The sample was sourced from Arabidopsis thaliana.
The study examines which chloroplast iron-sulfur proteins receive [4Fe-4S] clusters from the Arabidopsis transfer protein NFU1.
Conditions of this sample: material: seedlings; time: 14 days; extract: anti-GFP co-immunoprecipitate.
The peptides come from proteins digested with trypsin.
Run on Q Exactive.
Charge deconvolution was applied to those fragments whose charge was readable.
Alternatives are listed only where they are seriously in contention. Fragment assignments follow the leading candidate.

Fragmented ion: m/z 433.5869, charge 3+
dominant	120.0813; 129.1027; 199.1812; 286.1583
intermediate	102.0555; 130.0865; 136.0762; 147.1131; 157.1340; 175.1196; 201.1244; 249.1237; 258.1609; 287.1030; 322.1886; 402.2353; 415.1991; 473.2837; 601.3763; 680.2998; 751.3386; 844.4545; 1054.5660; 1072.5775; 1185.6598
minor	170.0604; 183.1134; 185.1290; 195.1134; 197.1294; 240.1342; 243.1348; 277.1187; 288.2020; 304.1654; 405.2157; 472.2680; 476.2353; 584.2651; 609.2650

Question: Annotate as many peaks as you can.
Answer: a_2+ (199.1812), y_1+ (175.1196), y_9-H2O+ (1054.5660), y_9+ (1072.5775), y_7+ (844.4545), y_10+ (1185.6598), y_4+ (473.2837), y_5+ (601.3763), immonium E (102.0555), y_8++ (472.2680), y_2+ (288.2020), b_7-NH3++ (405.2157)

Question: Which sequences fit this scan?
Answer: LIEVNEKGQLR, confident

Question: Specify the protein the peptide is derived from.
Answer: Polyribonucleotide nucleotidyltransferase 1, chloroplastic (PNP1, Q8GZQ3), residues 817 to 827; it is shared, with other genes numbering 2.